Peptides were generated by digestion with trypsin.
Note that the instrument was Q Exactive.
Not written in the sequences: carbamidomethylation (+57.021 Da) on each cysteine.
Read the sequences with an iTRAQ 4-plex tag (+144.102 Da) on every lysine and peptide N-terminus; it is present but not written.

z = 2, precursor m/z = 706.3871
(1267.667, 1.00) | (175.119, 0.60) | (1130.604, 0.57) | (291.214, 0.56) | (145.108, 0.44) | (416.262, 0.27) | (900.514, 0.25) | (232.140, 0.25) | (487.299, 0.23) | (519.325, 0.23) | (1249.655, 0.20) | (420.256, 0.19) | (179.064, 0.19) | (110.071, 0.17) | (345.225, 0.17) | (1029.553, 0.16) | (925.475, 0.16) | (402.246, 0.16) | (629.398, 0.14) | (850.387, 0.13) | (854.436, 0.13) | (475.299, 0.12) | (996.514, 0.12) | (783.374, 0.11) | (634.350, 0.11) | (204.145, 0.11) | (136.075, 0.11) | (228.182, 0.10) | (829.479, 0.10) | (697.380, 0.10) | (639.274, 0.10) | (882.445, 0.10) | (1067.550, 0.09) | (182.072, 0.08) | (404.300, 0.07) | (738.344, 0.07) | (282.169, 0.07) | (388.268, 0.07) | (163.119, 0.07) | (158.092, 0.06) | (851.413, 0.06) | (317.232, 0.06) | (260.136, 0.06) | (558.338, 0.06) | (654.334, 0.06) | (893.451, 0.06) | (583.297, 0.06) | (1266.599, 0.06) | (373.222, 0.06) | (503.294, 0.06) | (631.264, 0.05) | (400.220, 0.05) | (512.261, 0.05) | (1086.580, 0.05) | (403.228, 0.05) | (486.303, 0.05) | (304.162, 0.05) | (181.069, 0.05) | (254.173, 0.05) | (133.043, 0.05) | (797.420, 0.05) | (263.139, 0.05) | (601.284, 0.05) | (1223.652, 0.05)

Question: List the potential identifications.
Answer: SLAAAGYDVEK
How sure: secure, 99%
Alternative assignments: nothing close

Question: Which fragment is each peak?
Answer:
291.214  y1
420.256  y2
519.325  y3
634.350  y4
797.420  y5
854.436  y6
925.475  y7
996.514  y8
1067.550  y9
232.140  b1
345.225  b2
416.262  b3
487.299  b4
558.338  b5
893.451  b8
402.246  y2-H2O
403.228  y2-NH3
204.145  a1
317.232  a2
388.268  a3
697.380  precursor-H2O^2
136.075  immonium Y
145.108  tag ion

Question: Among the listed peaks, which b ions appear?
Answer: b1, b2, b3, b4, b5 and b8.

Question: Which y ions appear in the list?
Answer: y1, y2, y3, y4, y5, y6, y7, y8 and y9.

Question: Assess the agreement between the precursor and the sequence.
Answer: m/z (calc) = 706.3872; error = -0.1 ppm.

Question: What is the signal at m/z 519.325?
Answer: The m/z 519.325 peak is y3, meaning the last 3 residues (VEK), charge 1+.